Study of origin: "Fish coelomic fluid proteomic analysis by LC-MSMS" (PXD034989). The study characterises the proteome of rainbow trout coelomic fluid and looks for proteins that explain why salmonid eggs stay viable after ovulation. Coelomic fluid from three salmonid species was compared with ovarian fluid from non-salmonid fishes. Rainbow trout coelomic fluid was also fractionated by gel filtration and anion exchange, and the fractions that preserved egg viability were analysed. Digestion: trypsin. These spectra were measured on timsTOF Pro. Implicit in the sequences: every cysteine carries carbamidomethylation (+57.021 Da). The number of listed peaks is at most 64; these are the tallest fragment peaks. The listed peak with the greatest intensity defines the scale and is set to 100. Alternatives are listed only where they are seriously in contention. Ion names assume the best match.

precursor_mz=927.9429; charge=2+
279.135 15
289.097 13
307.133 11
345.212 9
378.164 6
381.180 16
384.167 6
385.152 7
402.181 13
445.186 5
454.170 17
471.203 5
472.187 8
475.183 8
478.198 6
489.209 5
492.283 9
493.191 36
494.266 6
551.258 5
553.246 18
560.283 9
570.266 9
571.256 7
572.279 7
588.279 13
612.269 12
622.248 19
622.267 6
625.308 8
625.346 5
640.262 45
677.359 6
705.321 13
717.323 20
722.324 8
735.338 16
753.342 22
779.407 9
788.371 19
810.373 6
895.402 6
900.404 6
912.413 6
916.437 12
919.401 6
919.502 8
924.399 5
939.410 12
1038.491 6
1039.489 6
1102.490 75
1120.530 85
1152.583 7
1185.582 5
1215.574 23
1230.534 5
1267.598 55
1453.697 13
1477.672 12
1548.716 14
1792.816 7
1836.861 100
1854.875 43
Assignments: 1120.530 is y9 | 1267.598 is y10 | 1854.875 is precursor | 588.279 is b5 | 1453.697 is y12 | 402.181 is b3 | 289.097 is b2 | 570.266 is b5-H2O | 779.407 is y6 | 345.212 is y3 | 492.283 is y4 | 560.283 is a5 | 472.187 is b4-NH3 | 571.256 is b5-NH3 | 385.152 is b3-NH3 | 384.167 is b3-H2O | 471.203 is b4-H2O | 489.209 is b4
Interpretation: QCISVFPEDTWFPTK
P(correct): 0.99
Not ruled out: none
PTMs: only the fixed ones
Chemical formula: C86H123N19O25S
Calculated monoisotopic mass: 1853.8658 Da
Mass error: +2.9 ppm
Explained intensity: 32%
Protein: Uncharacterized protein (A0A8C9ZDH5)
Position in protein: 43-57
Precursor neutral mass: 1853.871 Da
Order not fixed by the main ion series: Q1-C2, P7-D9, T10-W11, P13-K15